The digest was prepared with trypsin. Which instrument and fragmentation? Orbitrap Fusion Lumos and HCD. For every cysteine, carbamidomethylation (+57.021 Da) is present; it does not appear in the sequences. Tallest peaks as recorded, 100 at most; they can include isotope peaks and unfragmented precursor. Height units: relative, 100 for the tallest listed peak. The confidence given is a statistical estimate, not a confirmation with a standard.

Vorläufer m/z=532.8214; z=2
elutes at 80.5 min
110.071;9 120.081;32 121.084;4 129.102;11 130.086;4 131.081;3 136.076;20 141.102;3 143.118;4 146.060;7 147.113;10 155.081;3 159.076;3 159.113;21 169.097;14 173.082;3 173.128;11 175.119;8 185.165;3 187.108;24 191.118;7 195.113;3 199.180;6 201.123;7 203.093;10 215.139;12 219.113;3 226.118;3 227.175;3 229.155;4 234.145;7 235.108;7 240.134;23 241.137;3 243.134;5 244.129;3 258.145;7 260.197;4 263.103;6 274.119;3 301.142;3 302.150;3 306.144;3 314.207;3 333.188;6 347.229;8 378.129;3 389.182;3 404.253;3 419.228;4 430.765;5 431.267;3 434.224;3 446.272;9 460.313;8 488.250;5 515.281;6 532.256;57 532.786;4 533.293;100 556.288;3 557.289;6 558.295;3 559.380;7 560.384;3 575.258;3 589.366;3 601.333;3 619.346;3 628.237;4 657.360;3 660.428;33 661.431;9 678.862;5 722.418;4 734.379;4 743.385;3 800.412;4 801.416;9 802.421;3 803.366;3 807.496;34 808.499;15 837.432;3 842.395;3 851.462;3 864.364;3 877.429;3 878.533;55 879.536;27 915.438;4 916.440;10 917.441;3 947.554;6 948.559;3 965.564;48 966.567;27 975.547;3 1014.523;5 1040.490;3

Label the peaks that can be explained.
147.113 -> y1 | 234.145 -> y2 | 347.229 -> y3 | 460.313 -> y4 | 559.380 -> y5 | 660.428 -> y6 | 807.496 -> y7 | 404.253 -> y7^2 | 878.533 -> y8 | 965.564 -> y9 | 187.108 -> b2 | 258.145 -> b3 | 129.102 -> y1-H2O | 130.086 -> y1-NH3 | 430.765 -> y8-H2O^2 | 947.554 -> y9-H2O | 169.097 -> b2-H2O | 240.134 -> b3-H2O | 488.250 -> b5-H2O | 159.113 -> a2 | 131.081 -> internal SA-CO | 159.076 -> internal SA | 173.128 -> internal TV-CO | 191.118 -> internal AF-CO | 199.180 -> internal IL-CO | 201.123 -> internal TV | 219.113 -> internal AF | 227.175 -> internal IL | 306.144 -> internal SAF | 314.207 -> internal TVI | 419.228 -> internal AFTV | 120.081 -> imm(F) | 121.084 -> imm(F)+i | 241.137 -> b3-H2O+i | 431.267 -> y8-H2O^2+i | 560.384 -> y5+i | 661.431 -> y6+i | 808.499 -> y7+i | 879.536 -> y8+i | 948.559 -> y9-H2O+i | 966.567 -> y9+i

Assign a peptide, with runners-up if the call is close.
- VSAFTVILSK 99%

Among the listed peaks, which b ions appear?
b2 and b3.

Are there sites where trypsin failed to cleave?
There are none.

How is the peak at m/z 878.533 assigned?
m/z 878.533, ion y8, the last 8 residues (AFTVILSK), charge 1+.

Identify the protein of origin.
Collagen alpha-1(X) chain (COL10A1, Q03692), residues 551 to 560.